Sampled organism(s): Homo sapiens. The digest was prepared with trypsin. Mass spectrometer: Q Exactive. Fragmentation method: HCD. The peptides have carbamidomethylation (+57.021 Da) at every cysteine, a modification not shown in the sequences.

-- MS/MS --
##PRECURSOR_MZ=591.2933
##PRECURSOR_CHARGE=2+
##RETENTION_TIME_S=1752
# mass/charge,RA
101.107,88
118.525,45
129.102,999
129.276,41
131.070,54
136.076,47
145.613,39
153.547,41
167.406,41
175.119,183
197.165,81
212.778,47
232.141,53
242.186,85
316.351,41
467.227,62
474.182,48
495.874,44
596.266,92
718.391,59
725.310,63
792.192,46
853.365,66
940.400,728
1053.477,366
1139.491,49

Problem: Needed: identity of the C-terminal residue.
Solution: Arginine, i.e. R.

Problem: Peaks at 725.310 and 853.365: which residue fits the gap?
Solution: With a residue mass of 128.059, glutamine (Q) matches the gap of 128.055.

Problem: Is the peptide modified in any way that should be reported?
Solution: No modification to report.

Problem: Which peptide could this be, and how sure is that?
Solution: KLSQEEYER (99%)

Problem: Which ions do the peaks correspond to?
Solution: a1 101.107; immonium Y 136.076; y1 175.119; b2 242.186; y3 467.227; int SQEE 474.182; y4 596.266; y5 725.310; y6 853.365; y7 940.400; y8 1053.477

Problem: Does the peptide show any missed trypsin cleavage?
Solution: After K1; 1 in total.

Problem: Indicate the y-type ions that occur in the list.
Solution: y1, y3, y4, y5, y6, y7 and y8.

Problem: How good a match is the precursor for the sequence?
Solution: Theoretical m/z 591.2935; mass error -0.3 ppm.